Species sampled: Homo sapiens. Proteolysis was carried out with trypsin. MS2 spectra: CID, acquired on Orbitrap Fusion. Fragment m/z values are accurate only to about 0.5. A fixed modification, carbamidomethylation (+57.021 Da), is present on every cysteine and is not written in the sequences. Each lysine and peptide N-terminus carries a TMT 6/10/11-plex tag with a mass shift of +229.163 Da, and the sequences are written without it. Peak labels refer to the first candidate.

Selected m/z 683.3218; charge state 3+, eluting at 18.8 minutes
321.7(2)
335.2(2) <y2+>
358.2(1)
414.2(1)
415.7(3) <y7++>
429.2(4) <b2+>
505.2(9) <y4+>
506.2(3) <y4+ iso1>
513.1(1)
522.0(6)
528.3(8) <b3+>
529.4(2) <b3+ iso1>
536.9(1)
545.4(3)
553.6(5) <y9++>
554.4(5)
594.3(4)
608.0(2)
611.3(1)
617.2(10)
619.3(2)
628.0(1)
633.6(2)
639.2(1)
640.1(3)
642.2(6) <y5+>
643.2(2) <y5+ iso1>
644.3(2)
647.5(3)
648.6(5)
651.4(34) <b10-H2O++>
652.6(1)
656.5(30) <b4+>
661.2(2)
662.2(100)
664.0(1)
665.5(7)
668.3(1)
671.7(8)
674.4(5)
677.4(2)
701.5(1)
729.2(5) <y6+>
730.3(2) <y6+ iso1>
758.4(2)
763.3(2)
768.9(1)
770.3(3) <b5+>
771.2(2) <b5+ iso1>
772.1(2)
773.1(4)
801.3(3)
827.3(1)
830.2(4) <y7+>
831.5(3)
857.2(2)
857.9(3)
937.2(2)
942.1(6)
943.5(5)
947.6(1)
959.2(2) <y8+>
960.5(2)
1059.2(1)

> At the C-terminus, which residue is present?
R (arginine).

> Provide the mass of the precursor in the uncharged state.
M = (m/z − 1.00728) × 3 = 2046.944 Da.

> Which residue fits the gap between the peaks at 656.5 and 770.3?
Observed difference: 113.8. Matching residue: asparagine (N). Residue mass: 114.0.

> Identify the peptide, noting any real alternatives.
QAVQNGDM(ox)ETSHGICR 99%